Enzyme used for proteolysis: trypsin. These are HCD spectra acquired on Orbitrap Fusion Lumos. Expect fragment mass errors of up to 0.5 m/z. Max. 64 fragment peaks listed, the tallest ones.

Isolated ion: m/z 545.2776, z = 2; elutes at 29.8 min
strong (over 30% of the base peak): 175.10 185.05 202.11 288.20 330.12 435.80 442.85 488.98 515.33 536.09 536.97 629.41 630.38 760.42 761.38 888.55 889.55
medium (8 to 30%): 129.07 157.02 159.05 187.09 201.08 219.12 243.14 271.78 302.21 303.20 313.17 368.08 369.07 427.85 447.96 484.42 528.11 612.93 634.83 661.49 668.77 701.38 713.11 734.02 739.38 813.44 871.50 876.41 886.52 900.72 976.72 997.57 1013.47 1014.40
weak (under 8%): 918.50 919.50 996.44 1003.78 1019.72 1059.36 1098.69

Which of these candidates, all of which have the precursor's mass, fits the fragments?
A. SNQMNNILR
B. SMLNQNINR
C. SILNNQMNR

A (SNQMNNILR). b and y ions matched to peaks: 8 for A, 4 for B and 4 for C.

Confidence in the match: 99%
Assignments: y5 = 629.41, y6 = 760.42, y1 = 175.10, y7 = 888.55, y2 = 288.20, b2 = 202.11, y6 M+1 = 761.38, b2-NH3 = 185.05, precursor-H2O^2 = 536.09, b3 = 330.12, y7 M+1 = 889.55, y4 = 515.33, y5 M+1 = 630.38, b3-NH3 = 313.17, y1-H2O = 157.02, a3 = 302.21